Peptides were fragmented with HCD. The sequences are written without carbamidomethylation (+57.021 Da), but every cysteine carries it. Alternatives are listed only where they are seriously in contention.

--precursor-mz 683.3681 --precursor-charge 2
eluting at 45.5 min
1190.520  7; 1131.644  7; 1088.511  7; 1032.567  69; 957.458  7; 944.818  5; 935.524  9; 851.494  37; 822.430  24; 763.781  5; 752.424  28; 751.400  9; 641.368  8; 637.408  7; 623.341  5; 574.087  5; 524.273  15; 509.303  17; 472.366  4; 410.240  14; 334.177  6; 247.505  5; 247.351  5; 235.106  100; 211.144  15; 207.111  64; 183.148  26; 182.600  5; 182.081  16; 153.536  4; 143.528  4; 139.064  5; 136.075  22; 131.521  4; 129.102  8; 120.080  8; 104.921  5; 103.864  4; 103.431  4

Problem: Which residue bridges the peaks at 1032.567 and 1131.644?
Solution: Gap of 99.077 observed, consistent with residue mass 99.068 for valine (V).

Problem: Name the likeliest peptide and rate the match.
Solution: AYVPIAQVKDVY [0.99]

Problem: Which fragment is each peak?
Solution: Imm-Y = 136.075 | y1+ = 182.081 | internal PI-CO = 183.148 | a2+ = 207.111 | internal PI = 211.144 | b2+ = 235.106 | b3+ = 334.177 | internal PIAQ = 410.240 | y4+ = 524.273 | y5+ = 623.341 | internal PIAQVK = 637.408 | y6+ = 751.400 | y7+ = 822.430 | y8+ = 935.524 | y9+ = 1032.567 | y10+ = 1131.644